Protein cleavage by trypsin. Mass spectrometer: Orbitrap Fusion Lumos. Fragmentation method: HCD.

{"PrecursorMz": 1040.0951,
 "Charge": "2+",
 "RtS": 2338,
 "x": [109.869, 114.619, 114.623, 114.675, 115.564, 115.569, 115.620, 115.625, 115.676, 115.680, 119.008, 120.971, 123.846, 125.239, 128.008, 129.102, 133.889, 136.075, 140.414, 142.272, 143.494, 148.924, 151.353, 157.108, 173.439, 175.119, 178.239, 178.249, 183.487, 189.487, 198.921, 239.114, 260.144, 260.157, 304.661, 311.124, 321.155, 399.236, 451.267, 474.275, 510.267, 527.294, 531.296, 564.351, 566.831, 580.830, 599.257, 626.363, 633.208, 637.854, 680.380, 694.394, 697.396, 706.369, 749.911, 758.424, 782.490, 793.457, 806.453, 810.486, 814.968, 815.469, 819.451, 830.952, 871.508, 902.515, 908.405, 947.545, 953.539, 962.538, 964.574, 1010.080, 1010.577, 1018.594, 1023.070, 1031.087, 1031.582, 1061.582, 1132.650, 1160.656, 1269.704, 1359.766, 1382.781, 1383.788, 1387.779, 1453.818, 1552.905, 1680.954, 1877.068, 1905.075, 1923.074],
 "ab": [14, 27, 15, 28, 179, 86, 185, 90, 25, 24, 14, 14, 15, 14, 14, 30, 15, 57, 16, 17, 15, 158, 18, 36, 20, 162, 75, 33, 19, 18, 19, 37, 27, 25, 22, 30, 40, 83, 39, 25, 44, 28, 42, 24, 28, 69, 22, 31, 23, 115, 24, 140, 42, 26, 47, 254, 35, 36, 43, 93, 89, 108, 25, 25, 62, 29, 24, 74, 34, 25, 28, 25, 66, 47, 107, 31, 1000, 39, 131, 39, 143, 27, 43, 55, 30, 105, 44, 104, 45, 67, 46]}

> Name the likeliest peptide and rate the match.
RLEQVALHNVNIQILYR
Probability correct: 99%

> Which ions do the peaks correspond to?
175.119 y(1); 451.267 y(3); 564.351 y(4); 1018.594 y(8); 1132.650 y(9); 566.831 y(9)++; 1269.704 y(10); 1382.781 y(11); 1453.818 y(12); 1552.905 y(13); 1680.954 y(14); 1923.074 y(16); 399.236 b(3); 527.294 b(4); 626.363 b(5); 697.396 b(6); 810.486 b(7); 947.545 b(8); 474.275 b(8)++; 1061.582 b(9); 531.296 b(9)++; 1160.656 b(10); 580.830 b(10)++; 637.854 b(11)++; 1387.779 b(12); 694.394 b(12)++; 758.424 b(13)++; 814.968 b(14)++; 871.508 b(15)++; 1905.075 b(16); 157.108 y(1)-H2O; 321.155 y(2)-NH3; 902.515 y(7)-NH3; 953.539 y(16)-NH3++; 510.267 b(4)-NH3; 680.380 b(6)-NH3; 793.457 b(7)-NH3; 749.911 b(13)-NH3++; 806.453 b(14)-NH3++; 782.490 a(7); 1877.068 a(16); 1031.087 prec-H2O++; 1031.582 prec-NH3++; 136.075 Y immonium; 815.469 b(14)++ isotope; 1383.788 y(11) isotope

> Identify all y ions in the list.
y1, y3, y4, y8, y9, y10, y11, y12, y13, y14 and y16.

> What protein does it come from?
Crp/Fnr family transcriptional regulator (CLI71_08375, A0A0H5B0K2), residues 115 to 131 (shared; other genes: 1).